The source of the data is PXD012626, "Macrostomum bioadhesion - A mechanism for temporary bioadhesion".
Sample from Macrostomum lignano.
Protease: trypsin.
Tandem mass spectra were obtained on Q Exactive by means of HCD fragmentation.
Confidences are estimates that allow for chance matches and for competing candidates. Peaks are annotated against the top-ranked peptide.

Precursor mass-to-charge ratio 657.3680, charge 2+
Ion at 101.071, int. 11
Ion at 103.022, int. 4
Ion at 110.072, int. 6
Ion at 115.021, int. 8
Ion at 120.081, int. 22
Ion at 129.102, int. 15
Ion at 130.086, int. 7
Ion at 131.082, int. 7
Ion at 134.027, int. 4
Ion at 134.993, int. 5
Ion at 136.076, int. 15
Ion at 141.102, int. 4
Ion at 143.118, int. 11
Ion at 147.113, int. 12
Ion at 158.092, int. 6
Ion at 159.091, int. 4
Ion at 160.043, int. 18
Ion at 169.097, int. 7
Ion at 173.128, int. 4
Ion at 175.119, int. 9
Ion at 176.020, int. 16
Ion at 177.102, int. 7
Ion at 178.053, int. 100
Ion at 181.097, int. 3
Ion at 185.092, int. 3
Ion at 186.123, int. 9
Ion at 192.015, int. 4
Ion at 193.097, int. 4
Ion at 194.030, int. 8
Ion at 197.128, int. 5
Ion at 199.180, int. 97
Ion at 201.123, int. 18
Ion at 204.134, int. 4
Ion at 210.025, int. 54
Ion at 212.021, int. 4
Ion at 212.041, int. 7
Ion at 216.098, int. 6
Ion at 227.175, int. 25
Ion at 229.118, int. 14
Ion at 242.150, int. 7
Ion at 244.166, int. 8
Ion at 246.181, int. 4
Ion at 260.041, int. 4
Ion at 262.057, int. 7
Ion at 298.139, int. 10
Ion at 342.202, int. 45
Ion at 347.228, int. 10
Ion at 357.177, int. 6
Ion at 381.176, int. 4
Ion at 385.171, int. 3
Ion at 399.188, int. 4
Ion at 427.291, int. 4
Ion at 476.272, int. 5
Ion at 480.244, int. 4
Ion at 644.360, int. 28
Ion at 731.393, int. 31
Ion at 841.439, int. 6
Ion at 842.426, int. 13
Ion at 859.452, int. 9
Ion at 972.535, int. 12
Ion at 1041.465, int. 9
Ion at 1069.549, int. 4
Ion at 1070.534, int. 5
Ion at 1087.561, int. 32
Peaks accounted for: 147.113 [y1 +K] | 246.181 [y2 +V] | 347.228 [y3 +T] | 476.272 [y4 +E] | 644.360 [y6 +PA] | 731.393 [y7 +S] | 859.452 [y8 +Q] | 972.535 [y9 +L] | 1087.561 [y10 +D] | 227.175 [b2 +LI] | 342.202 [b3 +D] | 129.102 [y1-H2O] | 130.086 [y1-NH3] | 841.439 [y8-H2O] | 842.426 [y8-NH3] | 1069.549 [y10-H2O] | 1070.534 [y10-NH3] | 199.180 [a2] | 141.102 [PA-CO internal] | 169.097 [PA internal] | 173.128 [TV-CO internal] | 185.092 [SP internal] | 201.123 [TV internal] | 216.098 [QS internal] | 229.118 [ID internal] | 242.150 [LQ internal] | 298.139 [PAE internal] | 357.177 [DLQ internal] | 385.171 [SPAE internal] | 399.188 [PAET internal] | 101.071 [Imm-Q]
Putative peptide: LIDLQSPAETVK [very high, 99%]
Formula: C58H100N14O20 | Mass error: -1.8 ppm | Share of listed intensity explained: 54% | Neutral mass: 1312.721 Da | Order not shown by the fragments: P7-A8